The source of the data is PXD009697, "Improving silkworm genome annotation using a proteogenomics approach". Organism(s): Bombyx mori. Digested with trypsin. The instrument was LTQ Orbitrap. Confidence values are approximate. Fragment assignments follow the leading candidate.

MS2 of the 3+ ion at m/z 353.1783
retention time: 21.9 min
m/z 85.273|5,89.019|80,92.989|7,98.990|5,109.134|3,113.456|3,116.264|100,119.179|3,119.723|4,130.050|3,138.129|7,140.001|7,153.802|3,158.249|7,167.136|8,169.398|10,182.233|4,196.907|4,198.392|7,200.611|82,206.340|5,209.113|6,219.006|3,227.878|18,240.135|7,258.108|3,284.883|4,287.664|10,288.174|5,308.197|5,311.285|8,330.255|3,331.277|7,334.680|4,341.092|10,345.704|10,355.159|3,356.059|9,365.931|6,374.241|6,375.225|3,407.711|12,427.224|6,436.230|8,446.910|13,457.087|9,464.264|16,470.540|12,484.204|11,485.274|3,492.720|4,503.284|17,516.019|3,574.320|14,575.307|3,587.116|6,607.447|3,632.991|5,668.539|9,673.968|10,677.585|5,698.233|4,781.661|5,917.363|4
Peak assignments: {"374.241": "y3", "503.284": "y4", "574.320": "y5", "287.664": "y5(2+)", "436.230": "y8(2+)", "258.108": "b3", "355.159": "b4", "484.204": "b5", "485.274": "y4-18", "427.224": "y8-18(2+)"}
Likeliest peptide: GQ(deam)APQ(deam)AENLK
P(correct): 45%
Next best: something unlisted, probability 55%
Precursor neutral mass: 1056.513 Da